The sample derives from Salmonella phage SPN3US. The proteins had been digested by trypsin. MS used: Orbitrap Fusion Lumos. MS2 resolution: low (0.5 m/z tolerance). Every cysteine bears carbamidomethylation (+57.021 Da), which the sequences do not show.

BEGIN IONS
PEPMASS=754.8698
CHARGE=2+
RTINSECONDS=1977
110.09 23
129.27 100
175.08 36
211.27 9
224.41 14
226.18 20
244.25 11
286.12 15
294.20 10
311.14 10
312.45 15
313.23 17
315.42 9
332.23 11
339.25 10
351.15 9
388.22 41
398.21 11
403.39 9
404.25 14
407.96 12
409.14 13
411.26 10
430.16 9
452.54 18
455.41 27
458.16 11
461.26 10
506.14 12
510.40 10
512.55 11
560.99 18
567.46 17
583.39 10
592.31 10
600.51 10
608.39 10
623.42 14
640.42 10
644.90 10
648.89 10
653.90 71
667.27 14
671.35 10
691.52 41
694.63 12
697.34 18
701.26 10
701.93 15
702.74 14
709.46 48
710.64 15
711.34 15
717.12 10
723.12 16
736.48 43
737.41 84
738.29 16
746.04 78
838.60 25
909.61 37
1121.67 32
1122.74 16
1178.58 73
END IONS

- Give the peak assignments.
  404.25: y(3)
567.46: y(4)
709.46: y(6)
838.60: y(7)
909.61: y(8)
455.41: y(8) 2+
1121.67: y(10)
1178.58: y(11)
653.90: y(12) 2+
388.22: b(4)
600.51: b(6)
671.35: b(7)
313.23: b(3)-H2O
583.39: b(6)-NH3
175.08: y(1) or a(2)
746.04: prec-H2O 2+
710.64: y(6) iso1
1122.74: y(10) iso1

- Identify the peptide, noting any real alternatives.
  1) SDKGPDAEAAYTKR | confident

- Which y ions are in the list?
  y3, y4, y6, y7, y8, y10, y11 and y12.

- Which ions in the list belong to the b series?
  b4, b6 and b7.